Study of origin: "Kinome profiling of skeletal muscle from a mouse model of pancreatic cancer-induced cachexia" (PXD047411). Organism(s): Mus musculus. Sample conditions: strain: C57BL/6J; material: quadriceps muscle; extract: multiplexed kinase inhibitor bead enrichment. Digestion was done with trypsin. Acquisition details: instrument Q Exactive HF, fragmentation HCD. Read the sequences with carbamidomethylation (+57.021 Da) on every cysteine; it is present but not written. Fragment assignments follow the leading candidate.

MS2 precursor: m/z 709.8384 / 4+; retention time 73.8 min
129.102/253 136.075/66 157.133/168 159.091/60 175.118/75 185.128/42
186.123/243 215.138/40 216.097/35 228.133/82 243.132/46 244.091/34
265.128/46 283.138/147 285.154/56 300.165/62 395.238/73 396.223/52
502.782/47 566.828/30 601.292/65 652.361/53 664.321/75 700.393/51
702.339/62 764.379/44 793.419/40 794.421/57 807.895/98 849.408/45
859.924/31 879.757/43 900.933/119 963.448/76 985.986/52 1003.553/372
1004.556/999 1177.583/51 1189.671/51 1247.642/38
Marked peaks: 900.933 [y14++], 807.895 [y13++], 664.321 [y10++], 175.118 [y1], 136.075 [imm Y], 159.091 [imm W], 985.986 [y16++], 764.379 [y12++], 216.097 [a2], 244.091 [b2]
Suggested sequence: ENYMSQLGIWSSIPDRPEHFHHR, probable, 90%
Matched intensity: 16%
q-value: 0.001
Neutral mass: 2835.324 Da
Order not fixed by the main ion series: E1-N2, Y3-L7, G8-I9, S12-I13, P14-H22
Likely also present: IETLNFTPVDDR (2+), giving 243.132 [b2], 601.292 [y5], 702.339 [y6], 849.408 [y7], 963.448 [y8], 1177.583 [y10]